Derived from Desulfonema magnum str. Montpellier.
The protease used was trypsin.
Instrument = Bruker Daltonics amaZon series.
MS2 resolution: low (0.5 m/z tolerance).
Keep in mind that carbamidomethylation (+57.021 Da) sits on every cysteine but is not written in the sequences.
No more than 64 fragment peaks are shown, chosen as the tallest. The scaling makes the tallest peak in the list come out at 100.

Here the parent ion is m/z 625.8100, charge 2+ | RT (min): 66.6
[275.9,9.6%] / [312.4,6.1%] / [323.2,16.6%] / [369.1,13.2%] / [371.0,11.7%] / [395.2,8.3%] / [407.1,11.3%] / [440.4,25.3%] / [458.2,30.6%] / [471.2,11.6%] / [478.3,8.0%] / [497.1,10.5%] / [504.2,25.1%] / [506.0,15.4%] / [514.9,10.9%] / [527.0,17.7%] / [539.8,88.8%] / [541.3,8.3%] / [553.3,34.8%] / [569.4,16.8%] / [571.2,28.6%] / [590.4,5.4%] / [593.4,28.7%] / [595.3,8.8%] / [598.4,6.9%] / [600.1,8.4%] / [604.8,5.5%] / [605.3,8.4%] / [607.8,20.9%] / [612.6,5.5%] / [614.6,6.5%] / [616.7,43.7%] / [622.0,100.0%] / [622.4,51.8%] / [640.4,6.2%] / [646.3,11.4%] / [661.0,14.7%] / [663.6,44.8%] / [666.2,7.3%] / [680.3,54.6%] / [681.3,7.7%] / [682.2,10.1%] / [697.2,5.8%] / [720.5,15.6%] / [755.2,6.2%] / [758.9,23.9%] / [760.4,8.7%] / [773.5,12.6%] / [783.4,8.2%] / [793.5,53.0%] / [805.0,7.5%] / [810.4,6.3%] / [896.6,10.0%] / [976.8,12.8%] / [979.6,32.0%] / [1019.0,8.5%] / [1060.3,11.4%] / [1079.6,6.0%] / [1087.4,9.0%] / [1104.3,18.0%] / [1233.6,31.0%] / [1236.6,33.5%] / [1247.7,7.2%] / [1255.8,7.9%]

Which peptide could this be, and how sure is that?
ATVGEISDAMEK 99%

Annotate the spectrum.
407.1 is y3 | 478.3 is y4 | 593.4 is y5 | 680.3 is y6 | 793.5 is y7 | 979.6 is y9 | 539.8 is y10(2+) | 590.4 is y11(2+) | 458.2 is b5 | 571.2 is b6 | 773.5 is b8 | 440.4 is b5-H2O | 553.3 is b6-H2O | 640.4 is b7-H2O | 755.2 is b8-H2O | 616.7 is p-H2O(2+) | 681.3 is y6 iso1

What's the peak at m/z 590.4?
The peak at m/z 590.4 belongs to y11(2+), i.e. the last 11 residues (TVGEISDAMEK), charge 2+.

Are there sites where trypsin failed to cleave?
No.

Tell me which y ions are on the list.
y3, y4, y5, y6, y7, y9, y10 and y11.